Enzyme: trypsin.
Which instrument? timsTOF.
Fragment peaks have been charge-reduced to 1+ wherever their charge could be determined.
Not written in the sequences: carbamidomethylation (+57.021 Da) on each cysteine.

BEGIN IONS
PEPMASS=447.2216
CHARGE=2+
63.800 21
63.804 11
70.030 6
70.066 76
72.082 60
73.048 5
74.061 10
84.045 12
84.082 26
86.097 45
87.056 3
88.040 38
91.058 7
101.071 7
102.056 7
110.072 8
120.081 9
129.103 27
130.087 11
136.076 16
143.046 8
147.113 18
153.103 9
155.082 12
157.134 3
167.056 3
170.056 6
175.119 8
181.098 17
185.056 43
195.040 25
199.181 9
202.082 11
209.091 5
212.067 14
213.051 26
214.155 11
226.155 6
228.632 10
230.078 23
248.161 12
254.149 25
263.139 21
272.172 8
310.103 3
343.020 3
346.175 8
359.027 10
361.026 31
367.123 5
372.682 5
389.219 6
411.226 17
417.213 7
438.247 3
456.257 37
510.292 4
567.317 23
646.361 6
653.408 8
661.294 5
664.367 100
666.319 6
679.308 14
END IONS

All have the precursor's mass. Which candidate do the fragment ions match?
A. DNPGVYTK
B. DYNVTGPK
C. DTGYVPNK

Answer A: DNPGVYTK. For the b and y ions, the match counts are 7 for A, 1 for B and 1 for C.

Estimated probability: 99%
Annotated peaks: 70.066 -> immonium P; 72.082 -> immonium V; 74.061 -> immonium T; 84.082 -> immonium K-17; 87.056 -> immonium N; 88.040 -> a(1); 129.103 -> y(1)-18; 130.087 -> y(1)-17; 136.076 -> immonium Y; 147.113 -> y(1); 155.082 -> internal PG; 202.082 -> a(2); 212.067 -> b(2)-18; 213.051 -> b(2)-17; 230.078 -> b(2); 248.161 -> y(2); 254.149 -> internal PGV; 263.139 -> internal VY; 310.103 -> b(3)-17; 367.123 -> b(4)-17; 411.226 -> y(3); 417.213 -> internal PGVY; 510.292 -> y(4); 567.317 -> y(5); 646.361 -> y(6)-18; 664.367 -> y(6)